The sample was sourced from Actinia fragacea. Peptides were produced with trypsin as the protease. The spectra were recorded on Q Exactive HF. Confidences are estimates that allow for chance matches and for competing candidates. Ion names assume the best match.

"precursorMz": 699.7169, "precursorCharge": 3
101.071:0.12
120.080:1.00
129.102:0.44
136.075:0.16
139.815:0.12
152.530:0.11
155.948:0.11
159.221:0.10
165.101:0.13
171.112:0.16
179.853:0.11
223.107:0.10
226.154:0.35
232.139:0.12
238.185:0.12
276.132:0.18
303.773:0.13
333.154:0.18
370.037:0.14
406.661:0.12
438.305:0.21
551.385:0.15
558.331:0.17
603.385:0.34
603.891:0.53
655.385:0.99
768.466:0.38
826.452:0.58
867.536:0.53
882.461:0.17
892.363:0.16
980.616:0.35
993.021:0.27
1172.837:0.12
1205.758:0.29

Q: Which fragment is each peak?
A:
120.08,Imm-F
655.39,y6
826.45,y15²⁺
867.54,y8
768.47,y7
226.15,int. PK
980.62,y9
603.39,y11²⁺
1205.76,y11
438.31,int. PKIV
333.15,int. GFQ
276.13,int. FQ
558.33,y5
171.11,b2
892.36,b8
551.39,int. PKIVL
232.14,y2
101.07,Imm-Q

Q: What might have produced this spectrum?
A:
1. LGFQSEDDPKIVLPNIVGR 99%

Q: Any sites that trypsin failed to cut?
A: Yes: after K10 (1 in all).

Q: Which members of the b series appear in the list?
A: b2 and b8.

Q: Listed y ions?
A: y2, y5, y6, y7, y8, y9, y11 and y15.

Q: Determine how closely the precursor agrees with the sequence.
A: A theoretical m/z of 699.7161 puts the error at +1.1 ppm.